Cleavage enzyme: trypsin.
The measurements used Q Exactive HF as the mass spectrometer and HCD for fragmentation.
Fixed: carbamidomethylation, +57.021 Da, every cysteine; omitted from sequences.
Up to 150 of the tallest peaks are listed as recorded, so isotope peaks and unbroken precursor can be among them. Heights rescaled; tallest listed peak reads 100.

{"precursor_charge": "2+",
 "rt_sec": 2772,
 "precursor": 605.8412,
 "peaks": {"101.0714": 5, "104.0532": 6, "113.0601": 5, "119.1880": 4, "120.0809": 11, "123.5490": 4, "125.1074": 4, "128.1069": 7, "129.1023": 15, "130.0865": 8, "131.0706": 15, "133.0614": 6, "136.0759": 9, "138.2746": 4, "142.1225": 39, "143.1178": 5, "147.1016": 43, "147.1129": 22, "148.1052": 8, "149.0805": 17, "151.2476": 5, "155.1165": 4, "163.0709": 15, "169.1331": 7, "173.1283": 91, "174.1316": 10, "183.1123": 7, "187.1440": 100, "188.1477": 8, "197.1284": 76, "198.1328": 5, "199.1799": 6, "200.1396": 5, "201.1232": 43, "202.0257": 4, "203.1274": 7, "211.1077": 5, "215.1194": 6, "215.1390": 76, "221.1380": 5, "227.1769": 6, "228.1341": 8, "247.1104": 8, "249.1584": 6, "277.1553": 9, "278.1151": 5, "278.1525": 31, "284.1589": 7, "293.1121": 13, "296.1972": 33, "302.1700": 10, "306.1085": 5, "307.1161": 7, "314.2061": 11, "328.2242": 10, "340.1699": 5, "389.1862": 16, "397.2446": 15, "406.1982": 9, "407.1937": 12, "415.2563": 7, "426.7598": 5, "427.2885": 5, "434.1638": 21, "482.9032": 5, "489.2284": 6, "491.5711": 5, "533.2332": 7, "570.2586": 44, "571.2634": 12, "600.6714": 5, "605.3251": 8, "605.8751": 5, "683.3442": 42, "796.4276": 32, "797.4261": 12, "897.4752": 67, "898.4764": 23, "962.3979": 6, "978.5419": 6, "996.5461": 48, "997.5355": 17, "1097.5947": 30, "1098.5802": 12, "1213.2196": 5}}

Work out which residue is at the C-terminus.
K, lysine.

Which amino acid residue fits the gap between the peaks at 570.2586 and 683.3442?
The residue matching the gap of 113.0856 is leucine or isoleucine (L/I), residue mass 113.0841.

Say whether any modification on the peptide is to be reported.
Nope.

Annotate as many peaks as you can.
y1 +K at 147.1129, y2 +M at 278.1525, y3 +E at 407.1937, y4 +Y at 570.2586, y5 +I at 683.3442, y6 +L at 796.4276, y7 +T at 897.4752, y8 +V at 996.5461, y9 +T at 1097.5947, b2 +IT at 215.1390, b3 +V at 314.2061, b4 +T at 415.2563, y1-H2O at 129.1023, y1-NH3 at 130.0865, y3-H2O at 389.1862, y8-H2O at 978.5419, b2-H2O at 197.1284, b3-H2O at 296.1972, b4-H2O at 397.2446, a2 at 187.1440, int(TV-CO) at 173.1283, int(TV-H2O) at 183.1123, int(LI-CO) at 199.1799, int(TV) at 201.1232, int(LI) at 227.1769, int(IY-CO) at 249.1584, int(IY) at 277.1553, int(TVT-H2O) at 284.1589, int(YE) at 293.1121, int(TVT) at 302.1700, int(TLI) at 328.2242, int(IYE) at 406.1982, int(VTLI) at 427.2885, immonium M at 104.0532, immonium Y at 136.0759, int(TV-CO) 13C at 174.1316, a2 13C at 188.1477, b2-H2O 13C at 198.1328, y4 13C at 571.2634, y6 13C at 797.4261, y7 13C at 898.4764

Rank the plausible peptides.
#1 ITVTLIYEMK (prob. 99%)